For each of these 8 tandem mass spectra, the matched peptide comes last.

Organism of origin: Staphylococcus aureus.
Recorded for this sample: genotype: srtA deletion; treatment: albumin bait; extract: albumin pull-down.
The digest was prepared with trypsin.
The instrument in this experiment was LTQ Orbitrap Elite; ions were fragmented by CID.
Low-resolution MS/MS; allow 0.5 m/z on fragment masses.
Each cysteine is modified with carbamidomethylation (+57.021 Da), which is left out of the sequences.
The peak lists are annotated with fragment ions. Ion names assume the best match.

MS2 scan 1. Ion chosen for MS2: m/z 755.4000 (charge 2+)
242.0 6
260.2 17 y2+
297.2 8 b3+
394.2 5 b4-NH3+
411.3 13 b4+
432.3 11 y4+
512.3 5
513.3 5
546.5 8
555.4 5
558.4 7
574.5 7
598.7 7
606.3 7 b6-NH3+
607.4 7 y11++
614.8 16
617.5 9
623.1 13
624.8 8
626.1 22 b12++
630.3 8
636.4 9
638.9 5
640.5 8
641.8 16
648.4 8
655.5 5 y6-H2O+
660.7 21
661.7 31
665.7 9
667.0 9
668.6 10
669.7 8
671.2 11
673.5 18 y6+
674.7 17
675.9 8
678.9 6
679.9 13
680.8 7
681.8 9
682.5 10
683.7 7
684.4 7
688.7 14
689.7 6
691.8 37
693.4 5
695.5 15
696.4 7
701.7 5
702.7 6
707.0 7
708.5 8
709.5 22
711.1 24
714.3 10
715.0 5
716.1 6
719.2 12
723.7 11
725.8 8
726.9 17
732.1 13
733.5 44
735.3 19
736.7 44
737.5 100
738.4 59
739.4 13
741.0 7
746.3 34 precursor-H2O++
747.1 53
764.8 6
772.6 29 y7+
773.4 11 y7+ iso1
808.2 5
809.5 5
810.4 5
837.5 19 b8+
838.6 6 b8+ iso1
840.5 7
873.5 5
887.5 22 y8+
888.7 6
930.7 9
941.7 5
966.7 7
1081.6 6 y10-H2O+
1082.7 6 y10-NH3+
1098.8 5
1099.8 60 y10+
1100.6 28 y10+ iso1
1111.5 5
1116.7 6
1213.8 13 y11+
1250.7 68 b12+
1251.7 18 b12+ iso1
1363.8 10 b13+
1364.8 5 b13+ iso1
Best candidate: [-17.0265]-QGKNPDDVKIGDLK
Confidence: very strong, 99%
Other contenders: none close
Neutral mass: 1508.785 Da
Order not shown by the fragments: Q1-K3, P5-D6, K9-I10, G11-D12

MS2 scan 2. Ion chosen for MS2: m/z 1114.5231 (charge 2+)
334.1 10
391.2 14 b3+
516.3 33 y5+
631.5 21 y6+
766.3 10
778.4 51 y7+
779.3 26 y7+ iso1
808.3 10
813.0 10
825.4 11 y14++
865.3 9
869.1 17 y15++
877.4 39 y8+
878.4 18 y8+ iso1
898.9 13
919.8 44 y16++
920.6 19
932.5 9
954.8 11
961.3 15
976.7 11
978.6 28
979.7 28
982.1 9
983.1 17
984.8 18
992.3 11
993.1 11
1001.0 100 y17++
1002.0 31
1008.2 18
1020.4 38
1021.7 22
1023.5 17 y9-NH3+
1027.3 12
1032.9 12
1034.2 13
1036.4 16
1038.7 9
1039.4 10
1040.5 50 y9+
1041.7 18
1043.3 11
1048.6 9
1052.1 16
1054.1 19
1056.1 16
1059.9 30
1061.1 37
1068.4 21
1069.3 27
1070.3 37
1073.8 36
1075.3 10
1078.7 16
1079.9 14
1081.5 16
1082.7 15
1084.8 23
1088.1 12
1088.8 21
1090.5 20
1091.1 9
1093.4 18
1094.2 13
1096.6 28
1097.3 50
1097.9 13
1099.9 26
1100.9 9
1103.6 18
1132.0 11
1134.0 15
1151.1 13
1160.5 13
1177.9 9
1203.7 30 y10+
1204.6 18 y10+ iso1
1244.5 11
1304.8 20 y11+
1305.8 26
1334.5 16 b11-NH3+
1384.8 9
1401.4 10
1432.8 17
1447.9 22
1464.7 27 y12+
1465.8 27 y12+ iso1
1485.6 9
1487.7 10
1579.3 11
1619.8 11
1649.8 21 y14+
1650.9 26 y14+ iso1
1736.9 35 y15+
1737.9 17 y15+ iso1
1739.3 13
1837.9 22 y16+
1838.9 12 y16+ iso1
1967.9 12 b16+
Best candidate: NLYTSGQCTYYVFDRVGGK
Confidence: very strong, 99%
Other contenders: none close
Neutral mass: 2227.032 Da
Order not shown by the fragments: N1-L2, G6-Q7, R15-V16, G17-K19

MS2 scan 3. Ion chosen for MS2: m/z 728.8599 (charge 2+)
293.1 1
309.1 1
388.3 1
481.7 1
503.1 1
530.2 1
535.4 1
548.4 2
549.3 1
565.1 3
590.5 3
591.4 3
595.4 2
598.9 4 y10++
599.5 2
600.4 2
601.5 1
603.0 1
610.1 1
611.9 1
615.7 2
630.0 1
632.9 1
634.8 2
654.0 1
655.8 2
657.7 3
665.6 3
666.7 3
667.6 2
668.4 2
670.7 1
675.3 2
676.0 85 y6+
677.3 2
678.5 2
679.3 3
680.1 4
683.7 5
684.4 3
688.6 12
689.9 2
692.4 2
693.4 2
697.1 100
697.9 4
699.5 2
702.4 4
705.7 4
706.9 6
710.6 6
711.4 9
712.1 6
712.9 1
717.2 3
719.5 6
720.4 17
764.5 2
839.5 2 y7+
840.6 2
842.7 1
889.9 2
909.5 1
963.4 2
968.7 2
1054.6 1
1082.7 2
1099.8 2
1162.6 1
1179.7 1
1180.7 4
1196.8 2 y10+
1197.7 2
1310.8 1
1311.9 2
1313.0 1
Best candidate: M[+15.9949]LNNEYKNSSLK
Confidence: very strong, 99%
Other contenders: none close
Neutral mass: 1455.705 Da
Order not shown by the fragments: M1-L2, N3-E5, K7-K12

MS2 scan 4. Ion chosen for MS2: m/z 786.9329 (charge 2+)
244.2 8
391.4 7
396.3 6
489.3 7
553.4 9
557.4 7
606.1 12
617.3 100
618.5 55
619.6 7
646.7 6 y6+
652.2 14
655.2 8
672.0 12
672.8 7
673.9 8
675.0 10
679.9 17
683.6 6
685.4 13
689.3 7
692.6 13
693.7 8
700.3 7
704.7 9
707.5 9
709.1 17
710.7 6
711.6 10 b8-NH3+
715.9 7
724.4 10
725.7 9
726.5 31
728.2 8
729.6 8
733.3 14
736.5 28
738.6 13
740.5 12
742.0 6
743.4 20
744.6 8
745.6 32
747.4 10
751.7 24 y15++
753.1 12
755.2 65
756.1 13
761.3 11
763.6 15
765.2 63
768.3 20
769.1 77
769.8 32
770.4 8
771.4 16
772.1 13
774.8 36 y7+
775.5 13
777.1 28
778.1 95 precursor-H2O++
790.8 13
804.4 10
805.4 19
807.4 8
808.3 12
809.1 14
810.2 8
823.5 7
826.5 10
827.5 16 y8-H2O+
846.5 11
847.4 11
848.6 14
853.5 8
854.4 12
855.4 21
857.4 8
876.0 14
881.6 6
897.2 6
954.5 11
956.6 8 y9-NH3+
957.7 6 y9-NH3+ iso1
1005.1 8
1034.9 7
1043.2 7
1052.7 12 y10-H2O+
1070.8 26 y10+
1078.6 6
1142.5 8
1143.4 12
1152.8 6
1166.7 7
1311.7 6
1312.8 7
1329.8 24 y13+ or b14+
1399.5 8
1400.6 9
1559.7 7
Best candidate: AATTSAPKAKTEATPK
Confidence: strong, 95%
Other contenders: none close
Neutral mass: 1571.851 Da
Order not shown by the fragments: A2-A6, P7-A9, T11-K16

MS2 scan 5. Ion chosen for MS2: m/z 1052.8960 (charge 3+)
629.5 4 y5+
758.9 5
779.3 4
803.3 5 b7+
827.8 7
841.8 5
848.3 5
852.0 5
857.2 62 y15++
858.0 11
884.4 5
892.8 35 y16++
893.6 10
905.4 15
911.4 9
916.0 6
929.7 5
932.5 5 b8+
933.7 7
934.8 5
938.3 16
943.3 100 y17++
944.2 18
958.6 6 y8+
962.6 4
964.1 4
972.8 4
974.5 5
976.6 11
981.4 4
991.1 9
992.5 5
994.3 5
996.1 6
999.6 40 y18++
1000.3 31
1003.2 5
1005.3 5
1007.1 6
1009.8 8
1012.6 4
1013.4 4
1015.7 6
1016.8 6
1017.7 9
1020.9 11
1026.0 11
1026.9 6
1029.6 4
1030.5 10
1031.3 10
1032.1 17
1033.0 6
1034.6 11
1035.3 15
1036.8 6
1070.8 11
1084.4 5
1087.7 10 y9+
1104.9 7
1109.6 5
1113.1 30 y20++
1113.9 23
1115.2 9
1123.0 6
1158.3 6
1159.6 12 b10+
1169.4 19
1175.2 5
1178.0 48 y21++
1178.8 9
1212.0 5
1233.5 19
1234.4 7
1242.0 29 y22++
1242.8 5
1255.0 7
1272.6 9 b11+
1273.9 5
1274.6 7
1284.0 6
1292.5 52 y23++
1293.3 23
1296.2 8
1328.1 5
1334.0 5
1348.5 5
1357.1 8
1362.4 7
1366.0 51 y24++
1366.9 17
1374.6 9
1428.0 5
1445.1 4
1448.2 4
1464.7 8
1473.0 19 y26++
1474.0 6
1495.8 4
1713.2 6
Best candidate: IVDVM[+15.9949]TQENLITAPVNTTLEEAEKILQK
Confidence: very strong, 99%
Other contenders: none close
Neutral mass: 3155.666 Da
Order not shown by the fragments: I1-V2, D3-V4, N9-L10, P14-L19, E21-E23, K24-K28

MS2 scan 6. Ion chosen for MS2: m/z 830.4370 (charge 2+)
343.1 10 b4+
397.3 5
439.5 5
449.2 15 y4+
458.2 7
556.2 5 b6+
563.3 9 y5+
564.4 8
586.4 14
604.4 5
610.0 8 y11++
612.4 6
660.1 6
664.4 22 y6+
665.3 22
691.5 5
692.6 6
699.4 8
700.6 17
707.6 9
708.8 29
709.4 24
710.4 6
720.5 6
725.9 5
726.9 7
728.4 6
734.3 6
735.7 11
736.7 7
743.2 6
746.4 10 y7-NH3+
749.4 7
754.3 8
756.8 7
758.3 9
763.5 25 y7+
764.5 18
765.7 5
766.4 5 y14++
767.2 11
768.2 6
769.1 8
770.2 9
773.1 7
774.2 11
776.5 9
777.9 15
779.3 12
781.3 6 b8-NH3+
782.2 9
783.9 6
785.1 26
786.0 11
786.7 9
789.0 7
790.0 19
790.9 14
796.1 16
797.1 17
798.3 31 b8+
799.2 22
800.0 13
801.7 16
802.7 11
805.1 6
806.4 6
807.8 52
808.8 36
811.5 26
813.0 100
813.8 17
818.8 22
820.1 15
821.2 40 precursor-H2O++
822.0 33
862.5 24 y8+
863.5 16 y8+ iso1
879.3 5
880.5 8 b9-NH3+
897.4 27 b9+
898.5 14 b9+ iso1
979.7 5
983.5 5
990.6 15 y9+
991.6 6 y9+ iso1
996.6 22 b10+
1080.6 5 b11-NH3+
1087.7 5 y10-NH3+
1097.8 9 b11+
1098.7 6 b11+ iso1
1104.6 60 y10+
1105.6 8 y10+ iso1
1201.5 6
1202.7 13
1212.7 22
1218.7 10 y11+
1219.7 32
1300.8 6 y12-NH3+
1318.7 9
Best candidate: GADVVNNKVVTNSNTK
Confidence: very strong, 99%
Other contenders: none close
Neutral mass: 1658.859 Da
Order not shown by the fragments: G1-A2, D3-V4, S13-K16

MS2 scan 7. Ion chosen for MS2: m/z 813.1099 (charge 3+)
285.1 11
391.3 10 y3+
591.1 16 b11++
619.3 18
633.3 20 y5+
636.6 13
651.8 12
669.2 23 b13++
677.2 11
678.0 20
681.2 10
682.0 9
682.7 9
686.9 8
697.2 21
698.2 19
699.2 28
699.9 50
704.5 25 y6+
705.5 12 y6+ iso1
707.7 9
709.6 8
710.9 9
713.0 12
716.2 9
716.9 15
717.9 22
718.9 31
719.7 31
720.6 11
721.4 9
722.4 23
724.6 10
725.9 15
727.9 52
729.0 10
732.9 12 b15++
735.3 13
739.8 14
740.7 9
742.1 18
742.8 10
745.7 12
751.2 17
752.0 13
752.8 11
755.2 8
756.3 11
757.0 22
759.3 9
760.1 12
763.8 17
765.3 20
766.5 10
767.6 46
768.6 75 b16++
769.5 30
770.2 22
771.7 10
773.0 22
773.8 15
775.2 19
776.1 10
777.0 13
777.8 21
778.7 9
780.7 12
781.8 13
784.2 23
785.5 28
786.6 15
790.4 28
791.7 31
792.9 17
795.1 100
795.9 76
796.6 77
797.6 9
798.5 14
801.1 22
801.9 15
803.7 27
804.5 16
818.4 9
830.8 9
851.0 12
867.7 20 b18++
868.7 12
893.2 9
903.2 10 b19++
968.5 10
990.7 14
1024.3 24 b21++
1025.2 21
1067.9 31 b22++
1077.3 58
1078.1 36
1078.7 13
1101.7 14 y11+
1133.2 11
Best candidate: AVVVQEAQRQAGVGAAVVAELSER
Confidence: very strong, 99%
Other contenders: none close
Neutral mass: 2436.308 Da
Order not shown by the fragments: A1-A11, G12-V13, G14-A15, E20-L21, E23-R24

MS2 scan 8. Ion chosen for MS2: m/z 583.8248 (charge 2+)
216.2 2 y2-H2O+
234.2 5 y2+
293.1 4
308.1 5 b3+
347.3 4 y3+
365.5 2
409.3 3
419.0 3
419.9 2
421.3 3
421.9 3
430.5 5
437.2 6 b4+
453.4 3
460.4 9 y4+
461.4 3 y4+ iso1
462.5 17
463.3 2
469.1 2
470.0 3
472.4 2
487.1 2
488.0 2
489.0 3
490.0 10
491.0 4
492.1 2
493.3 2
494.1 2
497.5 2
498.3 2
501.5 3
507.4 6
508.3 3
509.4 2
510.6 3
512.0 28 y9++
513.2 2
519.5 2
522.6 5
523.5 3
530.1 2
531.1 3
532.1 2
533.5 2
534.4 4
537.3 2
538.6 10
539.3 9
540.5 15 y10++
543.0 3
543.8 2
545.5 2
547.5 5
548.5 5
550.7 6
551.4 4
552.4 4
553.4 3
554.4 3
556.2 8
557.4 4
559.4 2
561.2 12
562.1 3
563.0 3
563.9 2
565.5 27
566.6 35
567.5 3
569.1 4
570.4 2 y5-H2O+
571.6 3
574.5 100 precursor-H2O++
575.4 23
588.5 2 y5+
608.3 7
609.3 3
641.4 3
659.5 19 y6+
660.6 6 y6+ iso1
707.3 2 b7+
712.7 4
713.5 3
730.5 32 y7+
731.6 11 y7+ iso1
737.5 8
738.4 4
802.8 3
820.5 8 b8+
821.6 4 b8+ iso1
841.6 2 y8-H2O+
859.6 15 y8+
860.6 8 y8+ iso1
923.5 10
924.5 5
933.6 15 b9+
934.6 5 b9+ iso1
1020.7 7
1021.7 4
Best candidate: SGYEAAKLLSK
Confidence: very strong, 99%
Other contenders: none close
Neutral mass: 1165.635 Da
Order not shown by the fragments: S10-K11